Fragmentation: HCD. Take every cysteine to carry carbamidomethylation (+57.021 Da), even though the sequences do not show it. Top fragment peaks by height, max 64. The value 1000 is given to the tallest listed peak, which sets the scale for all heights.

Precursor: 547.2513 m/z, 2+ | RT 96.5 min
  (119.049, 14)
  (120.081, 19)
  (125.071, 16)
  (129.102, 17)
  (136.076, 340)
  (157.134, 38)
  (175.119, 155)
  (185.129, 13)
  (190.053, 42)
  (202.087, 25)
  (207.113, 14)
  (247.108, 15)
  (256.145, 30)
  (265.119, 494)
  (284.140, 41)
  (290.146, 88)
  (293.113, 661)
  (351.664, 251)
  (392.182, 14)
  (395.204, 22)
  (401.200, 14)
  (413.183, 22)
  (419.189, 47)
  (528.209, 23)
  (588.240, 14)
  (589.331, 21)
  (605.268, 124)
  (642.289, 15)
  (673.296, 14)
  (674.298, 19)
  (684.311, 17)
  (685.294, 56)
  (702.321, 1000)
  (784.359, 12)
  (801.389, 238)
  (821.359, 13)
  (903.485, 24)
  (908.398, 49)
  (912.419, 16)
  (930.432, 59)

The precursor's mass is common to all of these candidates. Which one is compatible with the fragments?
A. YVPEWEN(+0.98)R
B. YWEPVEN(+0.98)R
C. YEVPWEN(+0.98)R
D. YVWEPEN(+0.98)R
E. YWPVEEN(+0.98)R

C
For the b and y ions, the match counts are 5 for A, 4 for B, 11 for C, 4 for D and 4 for E.

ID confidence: 0.99
Assignments: Imm-Y 136.08 | y1+ 175.12 | internal PW-CO 256.15 | a2+ 265.12 | internal PW 284.14 | y2+ 290.15 | b2+ 293.11 | y5++ 351.66 | b3+ 392.18 | y6++ 401.20 | internal PWE 413.18 | y3+ 419.19 | internal PWEN(+0.98) 528.21 | y4-NH3+ 588.24 | y4+ 605.27 | y5-H2O+ 684.31 | y5-NH3+ 685.29 | y5+ 702.32 | y6-NH3+ 784.36 | y6+ 801.39 | y7-H2O+ 912.42 | y7+ 930.43